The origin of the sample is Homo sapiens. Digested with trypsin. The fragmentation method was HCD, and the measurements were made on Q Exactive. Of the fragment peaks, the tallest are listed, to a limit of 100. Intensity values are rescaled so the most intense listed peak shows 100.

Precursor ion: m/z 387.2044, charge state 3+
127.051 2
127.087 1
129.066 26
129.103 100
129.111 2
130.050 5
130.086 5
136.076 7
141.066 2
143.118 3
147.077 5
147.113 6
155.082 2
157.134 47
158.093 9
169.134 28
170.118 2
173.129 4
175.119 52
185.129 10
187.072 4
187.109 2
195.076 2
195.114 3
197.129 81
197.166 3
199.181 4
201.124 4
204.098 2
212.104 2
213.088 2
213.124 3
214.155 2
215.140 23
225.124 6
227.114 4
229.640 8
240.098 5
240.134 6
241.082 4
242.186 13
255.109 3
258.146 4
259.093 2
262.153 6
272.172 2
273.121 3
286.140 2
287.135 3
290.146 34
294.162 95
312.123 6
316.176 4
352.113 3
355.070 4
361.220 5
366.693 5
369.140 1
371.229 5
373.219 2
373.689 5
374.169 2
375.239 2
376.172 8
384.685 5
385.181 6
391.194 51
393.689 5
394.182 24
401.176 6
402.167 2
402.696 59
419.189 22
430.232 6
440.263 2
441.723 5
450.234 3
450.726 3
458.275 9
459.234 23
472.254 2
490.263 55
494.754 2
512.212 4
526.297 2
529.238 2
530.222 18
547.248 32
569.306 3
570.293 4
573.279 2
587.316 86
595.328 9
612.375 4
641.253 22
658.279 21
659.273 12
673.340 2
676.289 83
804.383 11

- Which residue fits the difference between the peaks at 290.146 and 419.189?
  The difference is 129.043, which corresponds to glutamate (E), residue mass 129.043.

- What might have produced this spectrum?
  * EILKEQEN(+0.98)R, near certain

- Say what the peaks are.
  158.093: y1-NH3
175.119: y1
215.140: a2
225.124: b2-H2O
273.121: y2-NH3
290.146: y2
371.229: internal LKE
393.689: y6-H2O 2+
394.182: y6-NH3 2+
401.176: y3-H2O
402.696: y6 2+
419.189: y3
450.234: y7-H2O 2+
450.726: y7-NH3 2+
459.234: y7 2+
529.238: y4-H2O
530.222: y4-NH3
547.248: y4
658.279: y5-H2O
676.289: y5
804.383: y6

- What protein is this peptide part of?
  Parkinson disease protein 7 (PARK7, Q99497), residues 90 to 98.

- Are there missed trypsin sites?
  Count: 1. Location: after K4.